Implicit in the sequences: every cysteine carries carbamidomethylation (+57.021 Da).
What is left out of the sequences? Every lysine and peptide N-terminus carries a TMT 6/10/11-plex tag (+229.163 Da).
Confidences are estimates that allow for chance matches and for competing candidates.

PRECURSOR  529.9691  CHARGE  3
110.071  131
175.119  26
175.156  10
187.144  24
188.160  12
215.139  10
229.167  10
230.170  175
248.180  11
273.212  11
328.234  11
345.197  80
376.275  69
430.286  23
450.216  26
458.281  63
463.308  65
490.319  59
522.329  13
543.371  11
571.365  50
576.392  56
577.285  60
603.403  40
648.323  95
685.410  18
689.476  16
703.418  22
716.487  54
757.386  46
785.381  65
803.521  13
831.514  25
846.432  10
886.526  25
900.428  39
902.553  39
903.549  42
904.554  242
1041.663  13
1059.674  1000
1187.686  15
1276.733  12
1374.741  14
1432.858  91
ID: SMEAHNILSK [0.99]
Mods: only the fixed ones | Formula: C63[13C]8H120N16[15N]2O20S | Precursor mass error: -0.1 ppm | Matched intensity: 28% | Cleavages seen: 7 of 9 | From protein: RNA polymerase II subunit A C-terminal domain phosphatase SSU72 (SSU72, Q9NP77) | Organism: Homo sapiens | Neutral mass: 1586.885 Da
Annotated peaks: 110.071 (imm(H)) | 230.170 (intact tag) | 376.275 (y1) | 450.216 (b6^2) | 463.308 (y2) | 576.392 (y3) | 577.285 (b3) | 648.323 (b4) | 689.476 (y4) | 757.386 (a5) | 785.381 (b5) | 803.521 (y5)

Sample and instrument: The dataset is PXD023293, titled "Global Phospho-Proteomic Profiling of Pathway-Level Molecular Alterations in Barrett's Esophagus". The sample comes from Homo sapiens. The sample: material: esophageal biopsy; multiplexed: Barrett's esophagus, paired adjacent normal and non-Barrett's control biopsies. The digest was prepared with trypsin. Instrument used: Q Exactive HF-X. Fragment m/z values are singly charged equivalents where a charge could be assigned, and as recorded otherwise.